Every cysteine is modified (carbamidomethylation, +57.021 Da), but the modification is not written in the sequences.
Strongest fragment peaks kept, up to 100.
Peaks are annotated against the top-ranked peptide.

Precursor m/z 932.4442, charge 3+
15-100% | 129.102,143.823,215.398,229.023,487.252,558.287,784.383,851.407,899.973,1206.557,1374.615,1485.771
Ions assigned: 487.252 (y6), 558.287 (y7), 784.383 (y9), 851.407 (b7), 1206.557 (b10), 1374.615 (b12)
Potential peptides:
1. KFQSCLSPEEPAPESPQVPEAPGGSAV (0.60)

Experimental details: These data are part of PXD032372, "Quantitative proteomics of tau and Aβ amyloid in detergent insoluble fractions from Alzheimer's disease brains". The sample material stems from Homo sapiens. Sample conditions: material: frontal cortex; clinical group: Alzheimer's disease. The peptides come from proteins digested with Lys-N. Precursors were fragmented using HCD; instrument: Orbitrap Eclipse.